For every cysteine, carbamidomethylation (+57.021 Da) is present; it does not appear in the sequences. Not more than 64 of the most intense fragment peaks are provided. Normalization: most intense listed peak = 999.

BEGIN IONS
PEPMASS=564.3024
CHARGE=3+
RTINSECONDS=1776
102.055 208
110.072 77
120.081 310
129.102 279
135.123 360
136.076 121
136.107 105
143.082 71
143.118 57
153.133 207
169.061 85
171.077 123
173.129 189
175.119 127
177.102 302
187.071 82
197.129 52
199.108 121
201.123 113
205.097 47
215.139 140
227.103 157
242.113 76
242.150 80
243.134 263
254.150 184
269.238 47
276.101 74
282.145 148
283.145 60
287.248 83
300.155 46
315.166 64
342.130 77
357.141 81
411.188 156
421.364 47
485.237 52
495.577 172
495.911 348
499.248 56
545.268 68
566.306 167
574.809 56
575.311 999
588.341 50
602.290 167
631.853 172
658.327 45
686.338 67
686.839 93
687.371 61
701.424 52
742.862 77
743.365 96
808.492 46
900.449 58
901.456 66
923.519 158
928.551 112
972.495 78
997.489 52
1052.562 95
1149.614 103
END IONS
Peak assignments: y1 = 153.133 | y2 = 287.248 | y3 = 421.364 | y6 = 808.492 | y7 = 923.519 | y8 = 1052.562 | y9 = 1149.614 | y9(2+) = 575.311 | y10(2+) = 631.853 | b2 = 187.071 | b3 = 300.155 | y1-18 = 135.123 | y1-17 = 136.107 | y2-18 = 269.238 | y9-18(2+) = 566.306 | y11-18(2+) = 687.371 | b2-18 = 169.061 | b3-18 = 282.145 | b4-18 = 411.188 | a1 = 102.055 | internal-PED = 342.130
Assignment: EGLELPEDEEEK(+6)K(+6)K(+6) (confidence 99%)
PTMs: a heavy SILAC label on K12, a heavy SILAC label on K13 and a heavy SILAC label on K14 | Molecular formula: C53[13C]18H117N17O29 | Calculated mass: 1689.8807 Da | Precursor mass error: +2.8 ppm | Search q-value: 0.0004 | Measured neutral mass: 1689.885 Da

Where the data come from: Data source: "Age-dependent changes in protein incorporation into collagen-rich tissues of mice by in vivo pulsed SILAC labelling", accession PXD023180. The biological source of the sample is Mus musculus. The sample: treatment: pulsed SILAC heavy lysine diet. The peptides come from proteins digested with trypsin. Fragmented by HCD.